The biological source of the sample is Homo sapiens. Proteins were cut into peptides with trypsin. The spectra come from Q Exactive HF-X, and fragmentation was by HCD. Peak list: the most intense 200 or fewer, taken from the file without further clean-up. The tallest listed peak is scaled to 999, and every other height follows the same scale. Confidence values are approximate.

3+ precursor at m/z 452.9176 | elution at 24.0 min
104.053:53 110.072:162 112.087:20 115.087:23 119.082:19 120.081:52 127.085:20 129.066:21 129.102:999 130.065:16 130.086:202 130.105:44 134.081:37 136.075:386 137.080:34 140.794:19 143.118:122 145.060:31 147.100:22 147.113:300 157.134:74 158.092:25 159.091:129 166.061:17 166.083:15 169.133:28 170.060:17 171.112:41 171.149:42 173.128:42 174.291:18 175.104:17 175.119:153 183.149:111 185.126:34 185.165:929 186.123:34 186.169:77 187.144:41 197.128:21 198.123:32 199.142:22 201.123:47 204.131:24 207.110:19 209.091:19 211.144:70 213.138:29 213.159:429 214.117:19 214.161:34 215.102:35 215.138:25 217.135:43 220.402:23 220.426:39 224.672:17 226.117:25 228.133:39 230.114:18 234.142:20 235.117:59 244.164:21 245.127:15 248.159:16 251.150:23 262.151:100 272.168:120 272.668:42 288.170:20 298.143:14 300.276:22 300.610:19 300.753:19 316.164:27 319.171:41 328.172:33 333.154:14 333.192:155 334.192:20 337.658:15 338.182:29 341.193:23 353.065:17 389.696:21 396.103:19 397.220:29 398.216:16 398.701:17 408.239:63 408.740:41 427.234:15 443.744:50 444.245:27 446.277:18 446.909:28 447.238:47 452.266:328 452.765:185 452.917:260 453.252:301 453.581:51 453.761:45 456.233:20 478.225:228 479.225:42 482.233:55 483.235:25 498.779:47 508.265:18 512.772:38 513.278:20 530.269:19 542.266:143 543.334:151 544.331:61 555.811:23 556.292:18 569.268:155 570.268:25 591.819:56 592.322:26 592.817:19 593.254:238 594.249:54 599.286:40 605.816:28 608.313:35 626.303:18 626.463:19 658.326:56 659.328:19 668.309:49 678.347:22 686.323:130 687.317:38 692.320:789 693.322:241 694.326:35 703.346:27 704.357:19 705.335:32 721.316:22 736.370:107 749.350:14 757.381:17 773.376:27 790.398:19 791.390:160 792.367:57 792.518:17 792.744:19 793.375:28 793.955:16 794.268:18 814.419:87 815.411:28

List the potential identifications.
1) GNRVDGSKPIWK (firm, 99%)

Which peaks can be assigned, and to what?
147.11 -> y1 | 333.19 -> y2 | 446.28 -> y3 | 543.33 -> y4 | 272.17 -> y4^2 | 408.24 -> y7^2 | 328.17 -> b3 | 427.23 -> b4 | 542.27 -> b5 | 599.29 -> b6 | 686.32 -> b7 | 814.42 -> b8 | 456.23 -> b9^2 | 512.77 -> b10^2 | 605.82 -> b11^2 | 129.10 -> y1-H2O | 130.09 -> y1-NH3 | 316.16 -> y2-NH3 | 668.31 -> b7-H2O | 398.70 -> b8-H2O^2 | 658.33 -> a7 | 446.91 -> prec-H2O^3 | 447.24 -> prec-NH3^3 | 452.92 -> prec^3 | 112.09 -> imm. R-NH3 | 159.09 -> imm. W | 130.11 -> y1-H2O M+1 | 272.67 -> y4^2 M+1 | 334.19 -> y2 M+1 | 408.74 -> y7^2 M+1 | 453.25 -> prec^3 M+1 | 513.28 -> b10^2 M+1 | 659.33 -> a7 M+1
Likely co-fragmented peptide: IVVDSESR, 2+, precursor 452.74. Ions: 175.12 -> y1 | 213.16 -> b2 | 262.15 -> y2 | 478.23 -> y4 | 593.25 -> y5 | 692.32 -> y6 | 791.39 -> y7